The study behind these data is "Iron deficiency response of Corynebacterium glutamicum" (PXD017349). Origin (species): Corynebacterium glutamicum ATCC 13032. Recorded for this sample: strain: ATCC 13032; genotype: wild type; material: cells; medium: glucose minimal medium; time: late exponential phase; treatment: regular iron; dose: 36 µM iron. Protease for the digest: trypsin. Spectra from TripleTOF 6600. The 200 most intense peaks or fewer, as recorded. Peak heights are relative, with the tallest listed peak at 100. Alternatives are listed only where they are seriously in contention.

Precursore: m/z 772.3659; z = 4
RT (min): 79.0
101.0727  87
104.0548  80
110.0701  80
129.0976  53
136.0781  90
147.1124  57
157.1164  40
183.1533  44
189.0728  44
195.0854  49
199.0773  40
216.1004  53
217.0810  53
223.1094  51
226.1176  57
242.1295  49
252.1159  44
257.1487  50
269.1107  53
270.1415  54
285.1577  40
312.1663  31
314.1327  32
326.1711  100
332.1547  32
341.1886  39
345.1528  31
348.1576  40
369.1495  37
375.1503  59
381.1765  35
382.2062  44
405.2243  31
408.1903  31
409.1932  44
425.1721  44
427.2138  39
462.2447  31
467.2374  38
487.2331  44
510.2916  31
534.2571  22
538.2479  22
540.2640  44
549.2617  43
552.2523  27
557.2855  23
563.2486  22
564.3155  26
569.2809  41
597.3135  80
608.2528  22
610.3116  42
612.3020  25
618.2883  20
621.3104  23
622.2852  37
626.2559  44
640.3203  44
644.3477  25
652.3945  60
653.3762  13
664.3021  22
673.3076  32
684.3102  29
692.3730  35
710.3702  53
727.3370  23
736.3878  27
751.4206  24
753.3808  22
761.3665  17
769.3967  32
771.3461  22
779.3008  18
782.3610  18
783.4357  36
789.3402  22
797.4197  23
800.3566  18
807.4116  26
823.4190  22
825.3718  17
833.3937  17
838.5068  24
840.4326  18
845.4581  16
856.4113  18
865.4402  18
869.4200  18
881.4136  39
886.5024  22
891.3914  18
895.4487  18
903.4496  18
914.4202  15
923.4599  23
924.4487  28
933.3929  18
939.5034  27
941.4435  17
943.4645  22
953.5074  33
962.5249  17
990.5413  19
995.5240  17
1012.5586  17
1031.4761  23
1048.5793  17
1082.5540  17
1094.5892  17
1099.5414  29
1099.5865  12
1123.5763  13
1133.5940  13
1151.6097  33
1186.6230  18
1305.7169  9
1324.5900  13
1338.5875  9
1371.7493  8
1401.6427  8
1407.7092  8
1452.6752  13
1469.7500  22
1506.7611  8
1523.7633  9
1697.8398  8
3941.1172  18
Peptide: LGNPLDTETMMGAQASQEQMDKISSYLK [90%]
Mods: none
Chemical formula: C129H212N34O47S3
Error: -2.0 ppm
Matched intensity: 15%
Backbone bonds with an ion: 9 of 27
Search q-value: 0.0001
Protein match: NAD-dependent aldehyde dehydrogenases (Cgl2796, Q8NLZ0)
Observed mass: 3085.434 Da
Order taken from the database: L1-N3, L5-D6, T7-T9, M10-S16, Q17-D21, K22-I23, S25-L27
Peak assignments:
y1 147.1124
y4 510.2916
y5 597.3135
y7 838.5068
y12 1469.7500
y25++ 1401.6427
b3 285.1577
b4 382.2062
b6 610.3116
b9 941.4435
y12-NH3 1452.6752
y15-H2O++ 869.4200
b9-H2O 923.4599
b9-NH3 924.4487
M immonium 104.0548
Y immonium 136.0781